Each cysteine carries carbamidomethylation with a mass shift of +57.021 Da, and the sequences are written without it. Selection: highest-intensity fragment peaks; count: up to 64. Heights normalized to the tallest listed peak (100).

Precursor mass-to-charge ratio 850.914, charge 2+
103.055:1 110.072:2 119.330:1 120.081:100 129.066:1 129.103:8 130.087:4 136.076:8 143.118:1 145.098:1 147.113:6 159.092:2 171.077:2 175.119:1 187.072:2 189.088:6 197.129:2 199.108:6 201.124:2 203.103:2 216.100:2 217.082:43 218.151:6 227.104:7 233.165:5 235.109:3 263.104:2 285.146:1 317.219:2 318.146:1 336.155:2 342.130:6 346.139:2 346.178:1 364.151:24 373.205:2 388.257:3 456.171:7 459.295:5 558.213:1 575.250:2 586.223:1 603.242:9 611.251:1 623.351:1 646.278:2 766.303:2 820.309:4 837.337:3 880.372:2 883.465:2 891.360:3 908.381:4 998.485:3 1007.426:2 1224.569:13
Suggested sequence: TDFLPEDNFYAAVAK
Estimated probability: 0.99
Not ruled out: none close
Modified residues: none | Molecular formula: C79H113N17O25 | Calculated mass: 1699.8094 Da | Bonds covered: 9 of 14 | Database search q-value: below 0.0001
Peak assignments: 120.081 [imm(F)]; 217.082 [b2+]; 364.151 [b3+]; 603.242 [internal PEDNF]; 136.076 [imm(Y)]; 129.103 [y1-H2O+]; 227.104 [internal PE]; 456.171 [internal PEDN]; 342.130 [internal PED]; 199.108 [internal PE-CO]; 189.088 [a2+]; 147.113 [y1+]; 218.151 [y2+]; 459.295 [y5+]; 130.087 [y1-NH3+]; 388.257 [y4+]; 998.485 [y9+]; 235.109 [internal YA]; 883.465 [y8+]; 766.303 [internal PEDNFY]; 317.219 [y3+]; 263.104 [internal DF]; 346.139 [b3-H2O+]; 336.155 [a3+]; 201.124 [y2-NH3+]

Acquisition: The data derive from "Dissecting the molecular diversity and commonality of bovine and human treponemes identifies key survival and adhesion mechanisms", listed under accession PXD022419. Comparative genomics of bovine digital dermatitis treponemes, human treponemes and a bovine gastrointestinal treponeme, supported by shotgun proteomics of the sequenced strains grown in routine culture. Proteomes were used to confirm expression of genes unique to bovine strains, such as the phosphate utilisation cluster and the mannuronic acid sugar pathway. Conditions of this sample: material: cell pellet. Protease for the digest: trypsin. Analysis was carried out on Q Exactive.